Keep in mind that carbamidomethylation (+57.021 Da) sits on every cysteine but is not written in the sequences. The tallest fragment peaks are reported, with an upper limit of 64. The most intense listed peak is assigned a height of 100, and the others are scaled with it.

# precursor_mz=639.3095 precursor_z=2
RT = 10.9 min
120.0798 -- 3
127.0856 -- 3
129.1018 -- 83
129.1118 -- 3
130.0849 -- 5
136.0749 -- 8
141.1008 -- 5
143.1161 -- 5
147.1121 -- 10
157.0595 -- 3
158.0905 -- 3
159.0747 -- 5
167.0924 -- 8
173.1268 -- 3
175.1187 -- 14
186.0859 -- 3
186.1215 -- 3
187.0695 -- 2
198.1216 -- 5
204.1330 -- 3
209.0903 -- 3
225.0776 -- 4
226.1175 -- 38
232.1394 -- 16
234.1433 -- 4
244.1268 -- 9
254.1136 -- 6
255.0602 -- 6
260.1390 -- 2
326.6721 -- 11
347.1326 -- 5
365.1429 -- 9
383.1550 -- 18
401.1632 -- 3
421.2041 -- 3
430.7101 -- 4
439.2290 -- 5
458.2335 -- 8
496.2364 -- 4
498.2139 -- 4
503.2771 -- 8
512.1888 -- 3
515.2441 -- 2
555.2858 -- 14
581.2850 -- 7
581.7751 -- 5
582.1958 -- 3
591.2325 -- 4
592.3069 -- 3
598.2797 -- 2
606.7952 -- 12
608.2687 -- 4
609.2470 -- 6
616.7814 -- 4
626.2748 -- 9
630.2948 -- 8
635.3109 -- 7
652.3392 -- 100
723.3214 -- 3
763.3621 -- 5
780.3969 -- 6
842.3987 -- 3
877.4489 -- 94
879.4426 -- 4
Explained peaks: 175.1187 = y1 | 232.1394 = y2 | 458.2335 = y4 | 555.2858 = y5 | 652.3392 = y6 | 326.6721 = y6^2 | 780.3969 = y7 | 877.4489 = y8 | 439.2290 = y8^2 | 503.2771 = y9^2 | 401.1632 = b3 | 498.2139 = b4 | 626.2748 = b5 | 723.3214 = b6 | 158.0905 = y1-NH3 | 635.3109 = y6-NH3 | 763.3621 = y7-NH3 | 430.7101 = y8-NH3^2 | 255.0602 = b2-H2O | 383.1550 = b3-H2O | 608.2687 = b5-H2O | 609.2470 = b5-NH3 | 598.2797 = a5 | 630.2948 = precursor-H2O^2 | 159.0747 = int. EG-CO | 187.0695 = int. EG | 198.1216 = int. PQ-CO | 226.1175 = int. PQ | 244.1268 = int. DK | 421.2041 = int. PPPE | 129.1118 = imm R
First choice: [Formyl]-EDKPQPPPEGR
Probability correct: 0.75
Competing matches: something else (0.25)

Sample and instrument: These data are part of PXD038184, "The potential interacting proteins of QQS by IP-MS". Sample species: Arabidopsis thaliana. Sample conditions: material: anthers; time: flower stage 12-15; extract: immunoprecipitate. The protein sample was treated with trypsin for digestion. Acquisition details: instrument LTQ, fragmentation HCD.